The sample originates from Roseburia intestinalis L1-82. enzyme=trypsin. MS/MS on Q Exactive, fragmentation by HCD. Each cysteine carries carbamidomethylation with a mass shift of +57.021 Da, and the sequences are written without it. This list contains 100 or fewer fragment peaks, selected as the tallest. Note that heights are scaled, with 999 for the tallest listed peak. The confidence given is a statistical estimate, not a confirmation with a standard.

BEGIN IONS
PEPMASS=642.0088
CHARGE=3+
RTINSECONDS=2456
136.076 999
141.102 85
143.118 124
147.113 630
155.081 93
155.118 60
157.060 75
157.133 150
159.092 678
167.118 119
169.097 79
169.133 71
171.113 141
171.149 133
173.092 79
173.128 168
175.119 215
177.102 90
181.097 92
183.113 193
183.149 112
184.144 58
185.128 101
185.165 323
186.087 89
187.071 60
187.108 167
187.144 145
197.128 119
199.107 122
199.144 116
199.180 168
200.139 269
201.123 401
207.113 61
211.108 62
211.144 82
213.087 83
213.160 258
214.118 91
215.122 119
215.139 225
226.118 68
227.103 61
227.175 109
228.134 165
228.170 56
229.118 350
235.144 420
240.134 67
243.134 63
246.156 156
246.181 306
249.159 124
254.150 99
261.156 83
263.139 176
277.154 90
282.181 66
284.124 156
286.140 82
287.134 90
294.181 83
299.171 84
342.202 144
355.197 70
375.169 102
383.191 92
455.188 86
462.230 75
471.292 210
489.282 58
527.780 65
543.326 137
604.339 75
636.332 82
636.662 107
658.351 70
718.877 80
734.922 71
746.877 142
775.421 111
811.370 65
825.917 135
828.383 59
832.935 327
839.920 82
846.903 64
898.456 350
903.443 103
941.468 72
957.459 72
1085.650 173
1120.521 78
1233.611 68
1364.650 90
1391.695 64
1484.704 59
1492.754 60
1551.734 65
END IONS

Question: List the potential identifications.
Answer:
#1 KMDLTEGIREYVGWVK (very high, 99%)

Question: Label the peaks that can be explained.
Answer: 136.076 imm. Y | 147.113 y1 | 159.092 imm. W | 228.170 y2-H2O | 246.181 y2 | 375.169 b3 | 489.282 y4 | 636.332 precursor-NH3(3+) | 636.662 precursor-NH3(3+) 13C | 718.877 y12(2+) | 746.877 b13(2+) | 775.421 y13(2+) | 832.935 y14(2+) | 839.920 b14(2+) | 898.456 y15(2+) | 1492.754 b13